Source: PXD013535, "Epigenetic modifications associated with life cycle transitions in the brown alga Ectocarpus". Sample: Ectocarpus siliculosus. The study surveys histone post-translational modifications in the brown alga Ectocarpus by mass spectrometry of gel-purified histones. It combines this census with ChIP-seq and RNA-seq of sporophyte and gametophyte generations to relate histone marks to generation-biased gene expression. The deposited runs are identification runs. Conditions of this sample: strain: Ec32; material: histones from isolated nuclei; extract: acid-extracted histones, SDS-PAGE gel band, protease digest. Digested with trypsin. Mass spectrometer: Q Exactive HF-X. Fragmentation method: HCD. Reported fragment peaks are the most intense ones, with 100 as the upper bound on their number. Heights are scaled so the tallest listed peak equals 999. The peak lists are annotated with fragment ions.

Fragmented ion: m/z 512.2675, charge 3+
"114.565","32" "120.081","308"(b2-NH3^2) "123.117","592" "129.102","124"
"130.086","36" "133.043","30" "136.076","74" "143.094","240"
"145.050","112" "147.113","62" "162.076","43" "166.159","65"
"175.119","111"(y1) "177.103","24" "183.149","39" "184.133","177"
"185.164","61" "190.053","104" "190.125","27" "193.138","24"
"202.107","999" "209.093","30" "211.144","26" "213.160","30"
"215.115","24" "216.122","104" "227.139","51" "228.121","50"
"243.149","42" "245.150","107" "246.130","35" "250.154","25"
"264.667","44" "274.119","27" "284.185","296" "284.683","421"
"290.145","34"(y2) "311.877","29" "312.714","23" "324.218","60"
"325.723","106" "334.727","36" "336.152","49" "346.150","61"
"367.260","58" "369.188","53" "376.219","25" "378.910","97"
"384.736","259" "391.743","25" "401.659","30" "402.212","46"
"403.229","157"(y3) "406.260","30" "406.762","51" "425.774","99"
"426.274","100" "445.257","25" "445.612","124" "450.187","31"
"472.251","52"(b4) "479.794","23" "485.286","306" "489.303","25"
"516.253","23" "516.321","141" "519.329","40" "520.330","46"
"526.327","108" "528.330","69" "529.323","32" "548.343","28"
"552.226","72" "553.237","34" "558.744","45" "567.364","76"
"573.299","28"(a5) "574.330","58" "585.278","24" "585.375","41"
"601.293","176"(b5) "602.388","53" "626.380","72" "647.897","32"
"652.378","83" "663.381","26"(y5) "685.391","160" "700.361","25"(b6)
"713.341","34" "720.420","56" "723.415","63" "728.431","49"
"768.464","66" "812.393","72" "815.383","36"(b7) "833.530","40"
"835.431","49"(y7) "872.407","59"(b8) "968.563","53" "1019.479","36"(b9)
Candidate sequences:
1) VRTDEVDGFLLDR [90%]
Modifications: none
Molecular formula: C66H107N19O23
Precursor error: +1.3 ppm
Backbone bonds with an ion: 9 of 12
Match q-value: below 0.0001
Protein: Amine oxidase domain-containing protein (Esi_0175_0031, D7FN60)
Species: Ectocarpus siliculosus